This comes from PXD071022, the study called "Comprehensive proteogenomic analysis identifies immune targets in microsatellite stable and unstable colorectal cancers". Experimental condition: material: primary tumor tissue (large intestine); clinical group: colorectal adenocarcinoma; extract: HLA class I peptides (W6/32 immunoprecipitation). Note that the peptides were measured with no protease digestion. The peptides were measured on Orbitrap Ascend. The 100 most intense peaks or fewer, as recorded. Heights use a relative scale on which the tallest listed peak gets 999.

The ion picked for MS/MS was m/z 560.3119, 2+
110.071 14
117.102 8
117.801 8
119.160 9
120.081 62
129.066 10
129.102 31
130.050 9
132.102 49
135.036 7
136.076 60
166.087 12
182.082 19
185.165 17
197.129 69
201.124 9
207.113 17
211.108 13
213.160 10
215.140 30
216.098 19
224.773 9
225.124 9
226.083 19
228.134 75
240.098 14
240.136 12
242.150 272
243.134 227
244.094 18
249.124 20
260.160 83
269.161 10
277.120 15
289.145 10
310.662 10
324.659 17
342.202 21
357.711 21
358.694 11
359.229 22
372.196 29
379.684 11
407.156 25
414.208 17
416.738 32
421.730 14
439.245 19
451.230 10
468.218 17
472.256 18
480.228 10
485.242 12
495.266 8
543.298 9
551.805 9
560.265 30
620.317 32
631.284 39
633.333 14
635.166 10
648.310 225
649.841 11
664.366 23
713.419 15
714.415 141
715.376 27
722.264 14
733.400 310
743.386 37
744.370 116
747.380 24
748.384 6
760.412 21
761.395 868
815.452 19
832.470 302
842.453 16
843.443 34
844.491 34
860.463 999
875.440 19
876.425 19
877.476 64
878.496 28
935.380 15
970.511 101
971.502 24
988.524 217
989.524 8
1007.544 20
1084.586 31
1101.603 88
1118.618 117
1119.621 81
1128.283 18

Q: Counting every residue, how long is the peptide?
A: The peptide is 9 residues long.

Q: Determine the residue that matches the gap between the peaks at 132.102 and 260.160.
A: It works out to 128.058, which fits glutamine (Q) (residue mass 128.059).

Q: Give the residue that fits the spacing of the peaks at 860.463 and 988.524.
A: Gap of 128.061 observed, consistent with residue mass 128.059 for glutamine (Q).

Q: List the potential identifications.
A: QERAYIVQL (99%)

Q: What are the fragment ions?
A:
  132.102 y1
  136.076 imm. Y
  185.165 internal-IV-28
  213.160 internal-IV
  228.134 internal-VQ
  240.098 b2-18
  242.150 y2-18
  243.134 y2-17
  260.160 y2
  324.659 b5^2+
  342.202 y3-17
  359.229 y3
  372.196 b6-18^2+
  414.208 b3
  421.730 b7-18^2+
  468.218 b4-17
  485.242 b4
  620.317 a5
  631.284 b5-17
  648.310 b5
  733.400 a6
  743.386 b6-18
  744.370 b6-17
  761.395 b6
  832.470 a7
  842.453 b7-18
  843.443 b7-17
  860.463 b7
  970.511 b8-18
  971.502 b8-17
  988.524 b8
  989.524 b8 iso1
  1119.621 precursor